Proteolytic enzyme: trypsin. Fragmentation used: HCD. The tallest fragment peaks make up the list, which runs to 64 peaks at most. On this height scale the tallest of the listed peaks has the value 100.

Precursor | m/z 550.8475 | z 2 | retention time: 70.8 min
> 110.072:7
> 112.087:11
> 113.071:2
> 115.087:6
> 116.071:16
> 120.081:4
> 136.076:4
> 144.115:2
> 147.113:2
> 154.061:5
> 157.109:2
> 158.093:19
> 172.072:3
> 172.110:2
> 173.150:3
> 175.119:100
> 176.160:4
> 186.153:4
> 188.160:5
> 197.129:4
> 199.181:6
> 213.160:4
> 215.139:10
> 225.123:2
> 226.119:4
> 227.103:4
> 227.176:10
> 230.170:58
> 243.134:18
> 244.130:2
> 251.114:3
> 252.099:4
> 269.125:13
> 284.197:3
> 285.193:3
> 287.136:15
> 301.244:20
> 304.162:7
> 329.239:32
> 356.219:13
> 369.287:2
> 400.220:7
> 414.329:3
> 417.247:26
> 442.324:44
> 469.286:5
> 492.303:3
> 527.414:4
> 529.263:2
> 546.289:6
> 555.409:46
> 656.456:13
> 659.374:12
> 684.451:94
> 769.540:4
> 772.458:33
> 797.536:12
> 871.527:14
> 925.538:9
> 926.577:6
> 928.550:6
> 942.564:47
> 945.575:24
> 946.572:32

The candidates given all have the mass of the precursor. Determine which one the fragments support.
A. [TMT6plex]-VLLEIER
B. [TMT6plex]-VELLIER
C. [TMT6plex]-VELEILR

Candidate A. b and y ion matches: 12 for A, 8 for B and 4 for C.

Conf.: 0.98
Interpreted peaks: 112.087 is Imm-R-NH3, 157.109 is y1-H2O, 158.093 is y1-NH3, 175.119 is y1, 199.181 is int LL-CO, 215.139 is int LE-CO, 225.123 is int LE-H2O, 227.176 is int LL, 230.170 is whole tag, 243.134 is int LE, 287.136 is y2-NH3, 301.244 is a1, 304.162 is y2, 329.239 is b1, 356.219 is int LLE, 400.220 is y3-NH3, 414.329 is a2, 417.247 is y3, 442.324 is b2, 527.414 is a3, 529.263 is y4-NH3, 546.289 is y4, 555.409 is b3, 656.456 is a4, 659.374 is y5, 684.451 is b4, 769.540 is a5, 772.458 is y6, 797.536 is b5, 926.577 is b6